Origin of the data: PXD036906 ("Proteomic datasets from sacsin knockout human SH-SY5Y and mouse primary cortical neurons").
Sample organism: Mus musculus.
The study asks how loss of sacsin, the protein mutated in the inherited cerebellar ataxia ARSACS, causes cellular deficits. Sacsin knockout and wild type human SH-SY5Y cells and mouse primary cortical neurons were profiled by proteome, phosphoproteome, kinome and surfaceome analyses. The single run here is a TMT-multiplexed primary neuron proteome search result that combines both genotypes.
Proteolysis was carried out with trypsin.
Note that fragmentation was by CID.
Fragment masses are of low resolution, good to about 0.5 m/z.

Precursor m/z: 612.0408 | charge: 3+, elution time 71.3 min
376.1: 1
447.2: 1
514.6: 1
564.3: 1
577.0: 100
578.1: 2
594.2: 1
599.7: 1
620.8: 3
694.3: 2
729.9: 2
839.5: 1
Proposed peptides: {"[+229.1629]-K[+229.1629]LQAEVAEMK[+229.1629]": "good, 90%"}
PTMs: a TMT 6/10/11-plex tag on the N-terminus, a TMT 6/10/11-plex tag on K1 and a TMT 6/10/11-plex tag on K10
Molecular formula: C73[13C]12H147N16[15N]3O22S
Calculated monoisotopic mass: 1833.1002 Da
Precursor mass error: +0.2 ppm
Bonds covered: 0 of 9
Protein match: Kinesin-like protein KIF21B (Kif21b, Q9QXL1)
Position in protein: 748-757
Precursor neutral mass: 1833.101 Da
Ion assignments: -